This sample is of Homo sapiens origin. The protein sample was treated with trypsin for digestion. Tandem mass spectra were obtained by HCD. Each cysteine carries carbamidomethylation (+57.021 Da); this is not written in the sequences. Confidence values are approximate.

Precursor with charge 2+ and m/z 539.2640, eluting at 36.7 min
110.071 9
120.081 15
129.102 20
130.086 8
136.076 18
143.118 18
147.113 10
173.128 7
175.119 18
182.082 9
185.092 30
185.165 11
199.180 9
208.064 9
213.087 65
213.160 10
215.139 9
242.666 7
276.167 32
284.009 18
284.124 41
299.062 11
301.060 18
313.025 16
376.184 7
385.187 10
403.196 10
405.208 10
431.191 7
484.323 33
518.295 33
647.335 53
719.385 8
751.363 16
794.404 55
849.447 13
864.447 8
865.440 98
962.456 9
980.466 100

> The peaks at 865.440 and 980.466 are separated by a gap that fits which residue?
The residue matching the gap of 115.026 is aspartate (D), residue mass 115.027.

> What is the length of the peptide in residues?
9 amino acid residues.

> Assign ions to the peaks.
y_8 980.466
y_7 865.440
b_2 213.087
y_6 794.404
y_5 647.335
b_3 284.124
y_4 518.295
y_2 276.167
a_2 185.092
y_1 175.119
imm. F 120.081
y_3 405.208
a_4 403.196
y_8-H2O 962.456
b_4 431.191

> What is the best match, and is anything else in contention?
PDAFELETR, high

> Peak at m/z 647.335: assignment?
Ion y_5 is the peak at m/z 647.335: the last 5 residues (ELETR), charge 1+.